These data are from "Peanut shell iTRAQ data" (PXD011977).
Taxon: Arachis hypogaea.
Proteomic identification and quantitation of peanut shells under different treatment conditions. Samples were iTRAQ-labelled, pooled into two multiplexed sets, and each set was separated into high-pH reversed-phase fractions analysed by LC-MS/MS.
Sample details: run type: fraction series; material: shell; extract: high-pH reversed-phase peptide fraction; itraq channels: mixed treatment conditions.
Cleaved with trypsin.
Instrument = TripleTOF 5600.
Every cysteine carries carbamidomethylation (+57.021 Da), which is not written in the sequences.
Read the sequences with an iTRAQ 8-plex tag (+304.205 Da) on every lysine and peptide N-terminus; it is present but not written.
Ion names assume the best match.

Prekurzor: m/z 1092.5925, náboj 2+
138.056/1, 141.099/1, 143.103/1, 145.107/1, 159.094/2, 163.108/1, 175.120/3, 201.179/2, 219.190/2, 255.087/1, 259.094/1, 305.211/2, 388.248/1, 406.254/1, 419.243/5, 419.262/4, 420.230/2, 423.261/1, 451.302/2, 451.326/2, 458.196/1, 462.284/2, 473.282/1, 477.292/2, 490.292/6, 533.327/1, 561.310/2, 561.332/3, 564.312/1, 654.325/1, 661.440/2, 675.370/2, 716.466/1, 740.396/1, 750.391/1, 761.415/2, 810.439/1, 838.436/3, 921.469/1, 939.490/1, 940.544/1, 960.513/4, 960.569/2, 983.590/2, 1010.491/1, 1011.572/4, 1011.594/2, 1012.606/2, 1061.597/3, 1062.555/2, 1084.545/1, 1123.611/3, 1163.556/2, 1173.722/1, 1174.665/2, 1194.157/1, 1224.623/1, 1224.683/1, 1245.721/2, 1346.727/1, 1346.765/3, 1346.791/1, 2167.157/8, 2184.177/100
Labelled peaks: y1 175.120; y4 564.312; y5 750.391; y7 960.513; y8 1061.597; y9 1174.665; y10 1245.721; y11 1346.765; b1 419.262; b2 490.292; b3 561.332; b4 675.370; b5 838.436; b6 939.490; b8 1123.611; b6-H2O 921.469; a3 533.327; a5 810.439; precursor 2184.177; Imm-W 159.094
Hits:
1. NAANYTALTPLWFLER, 0.99
Share of listed intensity explained: 64% | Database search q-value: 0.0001 | Organism: Arachis hypogaea | Neutral mass: 2183.170 Da | Residues whose order the peaks leave open: P10-L11, F13-E15